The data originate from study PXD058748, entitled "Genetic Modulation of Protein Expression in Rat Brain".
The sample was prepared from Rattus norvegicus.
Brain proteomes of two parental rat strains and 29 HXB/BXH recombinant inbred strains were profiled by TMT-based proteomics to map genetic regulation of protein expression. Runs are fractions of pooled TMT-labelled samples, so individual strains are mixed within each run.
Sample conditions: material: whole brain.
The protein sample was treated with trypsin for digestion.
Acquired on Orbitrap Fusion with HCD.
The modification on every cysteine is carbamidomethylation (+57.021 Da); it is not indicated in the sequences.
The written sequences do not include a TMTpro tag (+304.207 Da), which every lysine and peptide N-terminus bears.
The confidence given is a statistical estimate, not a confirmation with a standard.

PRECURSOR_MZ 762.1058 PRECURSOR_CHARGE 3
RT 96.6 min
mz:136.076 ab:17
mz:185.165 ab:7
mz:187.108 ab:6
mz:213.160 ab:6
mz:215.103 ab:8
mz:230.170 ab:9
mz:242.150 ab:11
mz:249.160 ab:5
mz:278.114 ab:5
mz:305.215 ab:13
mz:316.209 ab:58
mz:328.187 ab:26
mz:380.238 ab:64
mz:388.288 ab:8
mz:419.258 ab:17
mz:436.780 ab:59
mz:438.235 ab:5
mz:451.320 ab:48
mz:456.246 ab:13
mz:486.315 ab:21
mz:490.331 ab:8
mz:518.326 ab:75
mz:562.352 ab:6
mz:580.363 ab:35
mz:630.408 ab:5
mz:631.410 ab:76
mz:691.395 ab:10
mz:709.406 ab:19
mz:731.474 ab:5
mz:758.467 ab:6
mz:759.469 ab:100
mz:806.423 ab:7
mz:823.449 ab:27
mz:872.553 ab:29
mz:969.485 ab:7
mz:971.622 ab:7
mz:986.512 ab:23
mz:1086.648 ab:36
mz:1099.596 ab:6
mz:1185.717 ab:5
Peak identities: y1 (451.320), y2 (580.363), y3 (709.406), y4 (823.449), y5 (986.512), y6 (1099.596), b1 (419.258), b2 (518.326), b3 (631.410), b4 (759.469), b5 (872.553), b6 (971.622), b7 (1086.648), b8 (1185.717), y2-18 (562.352), y3-18 (691.395), y4-17 (806.423), y5-17 (969.485), a2 (490.331), a4 (731.474), VI-28 internal (185.165), VD-28 internal (187.108), VI internal (213.160), VD internal (215.103), IQ internal (242.150), YN internal (278.114), LVD internal (328.187), QLVD internal (456.246), immonium Y (136.076), cleaved tag (305.215)
Proposed sequence: NVIQLVDVLYNEEK - secure
PTMs: only the fixed ones | Calculated monoisotopic mass: 2283.2971 Da | Precursor error: -0.7 ppm | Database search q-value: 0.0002 | Protein match: Serine/threonine-protein kinase STK11 (Stk11, D4AE59) | Protein's organism: Rattus norvegicus